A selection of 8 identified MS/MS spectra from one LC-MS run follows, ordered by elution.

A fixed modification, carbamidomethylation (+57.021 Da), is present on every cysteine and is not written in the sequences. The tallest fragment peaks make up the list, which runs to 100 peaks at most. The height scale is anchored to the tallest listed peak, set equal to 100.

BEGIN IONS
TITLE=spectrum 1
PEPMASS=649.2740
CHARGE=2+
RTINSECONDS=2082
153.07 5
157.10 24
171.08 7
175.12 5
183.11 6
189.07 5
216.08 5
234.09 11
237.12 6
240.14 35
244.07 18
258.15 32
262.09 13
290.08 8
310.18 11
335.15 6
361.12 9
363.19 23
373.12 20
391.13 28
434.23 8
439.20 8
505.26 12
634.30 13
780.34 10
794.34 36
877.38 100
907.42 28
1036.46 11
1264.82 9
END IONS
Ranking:
1) CTELCEAASEK: 99%
Marked peaks: 234.09 [a2+]; 244.07 [b2-H2O+]; 258.15 [y2-H2O+]; 262.09 [b2+]; 290.08 [int. CE]; 361.12 [int. CEA]; 363.19 [y3+]; 373.12 [b3-H2O+]; 391.13 [b3+]; 434.23 [y4+]; 505.26 [y5+]; 634.30 [y6+]; 794.34 [y7+]; 907.42 [y8+]; 1036.46 [y9+]

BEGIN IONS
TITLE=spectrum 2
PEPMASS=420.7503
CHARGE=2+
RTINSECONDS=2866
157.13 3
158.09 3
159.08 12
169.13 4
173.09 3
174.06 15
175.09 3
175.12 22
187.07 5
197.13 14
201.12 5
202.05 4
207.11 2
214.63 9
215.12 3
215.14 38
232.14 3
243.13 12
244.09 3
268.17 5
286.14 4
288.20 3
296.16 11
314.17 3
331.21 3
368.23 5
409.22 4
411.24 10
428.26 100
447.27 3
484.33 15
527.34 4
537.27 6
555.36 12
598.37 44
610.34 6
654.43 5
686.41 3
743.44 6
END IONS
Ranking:
1) EIAVPVGR: 99%
Marked peaks: 158.09 [y1-NH3+]; 169.13 [int. VP-CO]; 175.12 [y1+]; 197.13 [int. VP]; 214.63 [y4++]; 215.14 [a2+]; 232.14 [y2+]; 243.13 [b2+]; 268.17 [int. AVP]; 296.16 [b3-H2O+]; 314.17 [b3+]; 331.21 [y3+]; 411.24 [y4-NH3+]; 428.26 [y4+]; 527.34 [y5+]; 598.37 [y6+]

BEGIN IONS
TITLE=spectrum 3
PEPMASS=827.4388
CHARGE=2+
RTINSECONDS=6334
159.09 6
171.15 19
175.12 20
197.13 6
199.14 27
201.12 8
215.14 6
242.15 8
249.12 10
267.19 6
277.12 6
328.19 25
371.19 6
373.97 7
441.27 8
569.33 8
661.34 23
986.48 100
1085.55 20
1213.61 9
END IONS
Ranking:
1) VVELQVPDEVLEER: 90%
Marked peaks: 171.15 [a2+]; 175.12 [y1+]; 197.13 [int. VP]; 199.14 [b2+]; 242.15 [int. LQ]; 328.19 [b3+]; 371.19 [int. ELQ]; 441.27 [b4+]; 569.33 [b5+]; 986.48 [y8+]; 1085.55 [y9+]; 1213.61 [y10+]

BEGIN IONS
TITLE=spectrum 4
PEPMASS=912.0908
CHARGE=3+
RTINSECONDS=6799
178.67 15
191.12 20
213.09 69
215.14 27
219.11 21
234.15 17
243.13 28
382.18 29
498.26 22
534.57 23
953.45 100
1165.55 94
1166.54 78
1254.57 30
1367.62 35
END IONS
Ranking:
1) FAYVDKDLCAAISDPDPSDGVYTSK: 90%
Marked peaks: 191.12 [a2+]; 213.09 [int. DP]; 219.11 [b2+]; 234.15 [y2+]; 382.18 [b3+]; 498.26 [y4+]; 953.45 [y9+]; 1165.55 [y11+]; 1166.54 [b10-NH3+]; 1254.57 [b11+]; 1367.62 [y13+]

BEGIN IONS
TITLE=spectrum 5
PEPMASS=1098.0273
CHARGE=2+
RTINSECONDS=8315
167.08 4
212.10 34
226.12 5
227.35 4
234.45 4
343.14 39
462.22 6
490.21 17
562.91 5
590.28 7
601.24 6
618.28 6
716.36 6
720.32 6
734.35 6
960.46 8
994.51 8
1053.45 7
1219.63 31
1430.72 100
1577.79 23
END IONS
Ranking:
1) GAFPNMFPNPQFLEESEIK: 90%
Marked peaks: 212.10 [int. PN]; 226.12 [int. PQ]; 343.14 [int. PNM]; 490.21 [int. FPNM]; 590.28 [a6+]; 601.24 [b6-NH3+]; 618.28 [b6+]; 716.36 [y6-H2O+]; 734.35 [y6+]; 960.46 [y16++]; 994.51 [y8+]; 1219.63 [y10+]; 1430.72 [y12+]; 1577.79 [y13+]

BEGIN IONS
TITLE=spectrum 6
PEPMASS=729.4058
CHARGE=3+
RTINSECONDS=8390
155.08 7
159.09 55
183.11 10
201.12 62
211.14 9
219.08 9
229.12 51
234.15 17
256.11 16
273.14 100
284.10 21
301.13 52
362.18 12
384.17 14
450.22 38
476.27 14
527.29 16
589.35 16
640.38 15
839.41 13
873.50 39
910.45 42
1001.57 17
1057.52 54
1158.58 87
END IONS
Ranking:
1) DLVQAIPYTAIQNGLLTVEK: 90%
Marked peaks: 201.12 [a2+]; 229.12 [b2+]; 476.27 [y4+]; 527.29 [b5+]; 589.35 [y5+]; 640.38 [b6+]; 873.50 [y8+]; 1001.57 [y9+]

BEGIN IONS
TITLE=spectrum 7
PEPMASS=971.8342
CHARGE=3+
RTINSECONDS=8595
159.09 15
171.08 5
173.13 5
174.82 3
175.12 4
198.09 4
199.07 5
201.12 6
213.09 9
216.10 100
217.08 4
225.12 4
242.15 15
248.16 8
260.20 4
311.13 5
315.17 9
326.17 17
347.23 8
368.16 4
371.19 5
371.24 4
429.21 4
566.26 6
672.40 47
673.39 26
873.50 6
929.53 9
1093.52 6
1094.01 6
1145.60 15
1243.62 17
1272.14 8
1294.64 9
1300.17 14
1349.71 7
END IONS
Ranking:
1) TNVGGPSSSFGIWHELVTDGTVPDIVTK: 90%
Marked peaks: 159.09 [immonium W]; 173.13 [int. VT-CO]; 198.09 [b2-H2O+]; 199.07 [b2-NH3+]; 201.12 [int. VT]; 213.09 [int. PD]; 216.10 [b2+]; 217.08 [int. TD]; 248.16 [y2+]; 315.17 [b3+]; 326.17 [int. PDI]; 347.23 [y3+]; 429.21 [b5+]; 672.40 [y6+]; 929.53 [y9+]; 1145.60 [y11+]; 1300.17 [y25++]; 1349.71 [y26++]

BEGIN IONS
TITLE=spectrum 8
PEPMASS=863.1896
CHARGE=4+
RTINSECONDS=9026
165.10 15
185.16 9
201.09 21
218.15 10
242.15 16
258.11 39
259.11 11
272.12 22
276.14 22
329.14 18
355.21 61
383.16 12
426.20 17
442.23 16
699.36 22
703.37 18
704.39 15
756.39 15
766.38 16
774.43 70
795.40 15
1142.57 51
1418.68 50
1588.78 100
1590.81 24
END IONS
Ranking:
1) FQGSAVLALQEAAEAYLVGLFEDTNLCAIHAK: 90%
Marked peaks: 201.09 [int. EA]; 218.15 [y2+]; 242.15 [int. LQ]; 258.11 [int. QE]; 259.11 [b2-NH3+]; 272.12 [int. EAA]; 276.14 [b2+]; 329.14 [int. QEA]; 355.21 [y3+]; 442.23 [int. ALQE]; 699.36 [y6+]; 703.37 [b7+]; 766.38 [y13++]; 774.43 [b8+]; 1142.57 [y10+]; 1418.68 [y12+]; 1588.78 [y14+]

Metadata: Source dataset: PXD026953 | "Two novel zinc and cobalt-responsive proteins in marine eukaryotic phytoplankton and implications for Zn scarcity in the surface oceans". Experimental condition: organism: Thalassiosira pseudonana; strain: CCMP1335; material: whole cells; treatment: cobalt added (no zinc); time: log phase; medium: EDTA-buffered trace metal seawater medium. Digest: trypsin. Instrument: Q Exactive.